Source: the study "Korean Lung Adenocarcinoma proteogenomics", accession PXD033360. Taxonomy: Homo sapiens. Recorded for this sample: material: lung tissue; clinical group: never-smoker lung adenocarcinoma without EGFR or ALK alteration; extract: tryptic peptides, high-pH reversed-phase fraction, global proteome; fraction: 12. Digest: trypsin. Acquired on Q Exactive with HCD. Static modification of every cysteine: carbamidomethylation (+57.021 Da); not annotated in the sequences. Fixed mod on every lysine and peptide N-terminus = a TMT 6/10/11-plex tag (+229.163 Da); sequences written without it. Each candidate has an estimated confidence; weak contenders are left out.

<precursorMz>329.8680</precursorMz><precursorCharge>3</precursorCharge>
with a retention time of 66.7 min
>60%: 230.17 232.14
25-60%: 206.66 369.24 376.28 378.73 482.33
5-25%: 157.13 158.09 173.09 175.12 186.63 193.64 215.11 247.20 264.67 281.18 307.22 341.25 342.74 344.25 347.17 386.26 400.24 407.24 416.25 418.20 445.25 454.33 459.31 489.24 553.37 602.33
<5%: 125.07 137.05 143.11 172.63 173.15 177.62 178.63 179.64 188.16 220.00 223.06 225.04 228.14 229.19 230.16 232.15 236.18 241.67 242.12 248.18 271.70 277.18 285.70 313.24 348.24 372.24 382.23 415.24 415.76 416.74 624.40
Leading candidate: RLAADGR (secure, 99%)
Modified residues: only the fixed ones
Elemental formula: C38[13C]4H75N14[15N]O12
Monoisotopic mass: 986.5824 Da
Precursor mass error: -0.2 ppm
Share of listed intensity explained: 53%
Bonds covered: 6 of 6
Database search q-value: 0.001
Neutral mass: 986.582 Da
Ions assigned:
- 158.09: y1-NH3+
- 175.12: y1+
- 193.64: b1++
- 215.11: y2-NH3+
- 230.17: intact tag
- 232.14: y2+
- 241.67: b2-NH3++
- 277.18: b3-NH3++
- 285.70: b3++
- 347.17: y3+
- 378.73: b5++
- 407.24: b6++
- 418.20: y4+
- 482.33: b2-NH3+
- 489.24: y5+
- 553.37: b3-NH3+
- 602.33: y6+
- 624.40: b4-NH3+